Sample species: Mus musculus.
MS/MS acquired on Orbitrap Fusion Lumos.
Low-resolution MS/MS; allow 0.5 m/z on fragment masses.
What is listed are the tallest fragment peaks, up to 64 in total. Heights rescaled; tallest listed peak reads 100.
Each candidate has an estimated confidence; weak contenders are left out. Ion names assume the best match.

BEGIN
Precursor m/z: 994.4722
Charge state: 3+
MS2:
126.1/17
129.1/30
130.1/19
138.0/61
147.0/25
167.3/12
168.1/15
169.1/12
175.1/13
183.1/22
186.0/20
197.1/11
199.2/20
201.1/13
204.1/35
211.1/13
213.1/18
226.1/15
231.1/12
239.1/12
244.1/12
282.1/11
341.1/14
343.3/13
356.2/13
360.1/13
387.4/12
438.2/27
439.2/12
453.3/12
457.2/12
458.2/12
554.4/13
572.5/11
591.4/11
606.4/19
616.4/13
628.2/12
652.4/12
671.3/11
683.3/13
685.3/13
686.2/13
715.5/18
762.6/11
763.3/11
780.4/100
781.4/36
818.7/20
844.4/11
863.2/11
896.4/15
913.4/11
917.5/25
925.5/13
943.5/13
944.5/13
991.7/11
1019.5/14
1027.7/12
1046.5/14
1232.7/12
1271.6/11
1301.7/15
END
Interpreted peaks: [(147.0, "y1"), (343.3, "y3"), (457.2, "y4"), (683.3, "y6"), (780.4, "y7"), (917.5, "y8"), (1046.5, "y9"), (244.1, "b4^2"), (616.4, "b5"), (715.5, "b6"), (844.4, "b7"), (943.5, "b8"), (129.1, "y1-18 or b2^2"), (685.3, "y12^2 or b11^2"), (863.2, "b15-98^2 or y15-18^2"), (781.4, "y7 13C")]
Peptide candidates: {"KKTEEVEVES(+79.97)EEDPILEHPPENPVK": "99%"}
Mods: phosphorylation on S10
Elemental formula: C126H202N31O50P
Monoisotopic mass: 2980.3954 Da
Precursor error: -0.2 ppm
Share of listed intensity explained: 33%
Backbone bonds with an ion: 12 of 24
Protein: Protein IMPACT (Impact, O55091)